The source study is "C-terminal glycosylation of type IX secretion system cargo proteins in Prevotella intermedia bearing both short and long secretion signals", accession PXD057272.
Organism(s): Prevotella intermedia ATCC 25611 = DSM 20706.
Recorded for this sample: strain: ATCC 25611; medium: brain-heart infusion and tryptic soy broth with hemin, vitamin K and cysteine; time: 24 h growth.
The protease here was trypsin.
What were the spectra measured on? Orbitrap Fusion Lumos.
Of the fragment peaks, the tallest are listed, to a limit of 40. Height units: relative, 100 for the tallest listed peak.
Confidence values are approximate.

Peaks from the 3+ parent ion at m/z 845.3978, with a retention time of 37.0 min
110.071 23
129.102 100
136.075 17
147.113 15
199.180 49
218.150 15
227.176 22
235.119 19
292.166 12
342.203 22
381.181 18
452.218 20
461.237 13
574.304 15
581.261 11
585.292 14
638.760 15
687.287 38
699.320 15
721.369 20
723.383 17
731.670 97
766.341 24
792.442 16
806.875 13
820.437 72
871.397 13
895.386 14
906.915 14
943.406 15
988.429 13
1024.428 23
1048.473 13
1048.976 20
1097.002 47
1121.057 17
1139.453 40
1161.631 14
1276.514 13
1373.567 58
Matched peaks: imm(H) = 110.071 | y1-H2O = 129.102 | y1 = 147.113 | a2 = 199.180 | y2 = 218.150 | b2 = 227.176 | int(PH) = 235.119 | b3 = 342.203 | y3 = 381.181 | y4 = 452.218 | int(PPLHE) = 574.304 | y5 = 581.261 | y11²⁺ = 638.760 | y12²⁺ = 687.287 | int(PPLHEF) = 721.369 | int(PLHEFV) = 723.383 | y19³⁺ = 731.670 | y7 = 766.341 | y8 = 895.386 | y16²⁺ = 943.406 | y9 = 1024.428 | y18²⁺ = 1048.473 | y18²⁺+i = 1048.976 | y19²⁺ = 1097.002 | y10 = 1139.453 | b10 = 1161.631 | y11 = 1276.514 | y12 = 1373.567
Call: LLDPPLHEFVPHDEEGQEAM(diox)AK 90%
PTMs: dioxidation on M20 | Precursor mass error: -3.1 ppm | Stretches of unproven order: P5-L6, H7-V10, G16-Q17